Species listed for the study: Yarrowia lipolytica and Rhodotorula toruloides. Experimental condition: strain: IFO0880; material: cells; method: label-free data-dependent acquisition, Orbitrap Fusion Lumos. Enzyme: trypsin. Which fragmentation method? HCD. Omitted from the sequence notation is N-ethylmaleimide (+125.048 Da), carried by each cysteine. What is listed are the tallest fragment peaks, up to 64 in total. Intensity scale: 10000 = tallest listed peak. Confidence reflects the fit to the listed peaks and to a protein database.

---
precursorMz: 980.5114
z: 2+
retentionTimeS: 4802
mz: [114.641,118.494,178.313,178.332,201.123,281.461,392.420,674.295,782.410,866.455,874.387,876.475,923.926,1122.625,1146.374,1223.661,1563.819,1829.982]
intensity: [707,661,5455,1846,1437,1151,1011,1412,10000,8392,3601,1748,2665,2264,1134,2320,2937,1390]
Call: EVPAPGWTFVSNQVLTSK
ID confidence: 90%
PTMs: none; Elemental formula: C90H138N22O27; Mass error: -1.0 ppm; Explained intensity: 54%
What each peak is: 782.410 [y14++], 866.455 [y16++], 1563.819 [y14], 1223.661 [y11], 876.475 [y8], 201.123 [a2]